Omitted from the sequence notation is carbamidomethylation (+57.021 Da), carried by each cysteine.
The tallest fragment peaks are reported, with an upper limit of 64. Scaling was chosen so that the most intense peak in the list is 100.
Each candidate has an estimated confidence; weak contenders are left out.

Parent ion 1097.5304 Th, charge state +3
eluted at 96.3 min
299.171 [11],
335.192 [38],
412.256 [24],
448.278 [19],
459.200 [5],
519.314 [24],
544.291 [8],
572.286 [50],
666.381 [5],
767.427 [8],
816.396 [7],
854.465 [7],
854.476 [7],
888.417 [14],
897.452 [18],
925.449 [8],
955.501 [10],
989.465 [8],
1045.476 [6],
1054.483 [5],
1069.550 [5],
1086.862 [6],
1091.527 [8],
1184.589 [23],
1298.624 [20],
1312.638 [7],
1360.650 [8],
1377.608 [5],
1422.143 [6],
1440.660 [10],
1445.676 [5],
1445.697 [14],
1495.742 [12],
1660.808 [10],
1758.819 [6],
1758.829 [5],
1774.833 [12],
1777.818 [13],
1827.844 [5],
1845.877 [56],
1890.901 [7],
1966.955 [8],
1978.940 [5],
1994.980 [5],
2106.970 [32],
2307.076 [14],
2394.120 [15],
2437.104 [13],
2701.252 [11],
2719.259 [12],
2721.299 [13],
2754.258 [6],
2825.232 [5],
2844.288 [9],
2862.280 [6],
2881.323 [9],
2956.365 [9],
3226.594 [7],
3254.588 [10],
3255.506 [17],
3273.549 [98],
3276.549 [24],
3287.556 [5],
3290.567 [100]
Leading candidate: INAICPDLSTVESIM[Oxidation]NAFNDNTSTFAITSK, 0.99
Mods: oxidation on M15; Formula: C140H224N36O51S2; Calculated mass: 3289.5483 Da; Mass error: +6.4 ppm; Protein match: Tail fiber protein (A0A6M4BD05); Location: 79-108; Neutral mass: 3289.569 Da
Ions assigned: 3290.567 is precursor, 1845.877 is b17, 572.286 is b5, 335.192 is y3, 2106.970 is b19, 412.256 is b4, 519.314 is y5, 1184.589 is b11, 1298.624 is y12, 448.278 is y4, 897.452 is b8, 2394.120 is y22, 2307.076 is y21, 1445.697 is y13, 2437.104 is b22, 1777.818 is y16, 1774.833 is b16, 1495.742 is b14-H2O, 2719.259 is y25, 299.171 is b3, 2701.252 is y25-H2O, 955.501 is y9, 1660.808 is b15, 2956.365 is b27, 544.291 is a5, 989.465 is y18++, 767.427 is y7, 1091.527 is precursor-H2O+++, 854.465 is y8, 1890.901 is y17, 2862.280 is y26-NH3, 2754.258 is b25-H2O, 1045.476 is y19-NH3++, 459.200 is internal NAIC, 666.381 is y6, 1069.550 is y10, 1827.844 is b17-H2O

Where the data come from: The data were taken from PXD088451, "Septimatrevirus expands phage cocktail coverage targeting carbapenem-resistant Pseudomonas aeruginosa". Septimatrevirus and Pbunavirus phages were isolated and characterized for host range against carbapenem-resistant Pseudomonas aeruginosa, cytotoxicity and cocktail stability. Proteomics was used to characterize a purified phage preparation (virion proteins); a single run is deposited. Protein digestion was performed with trypsin. These spectra were measured on timsTOF HT.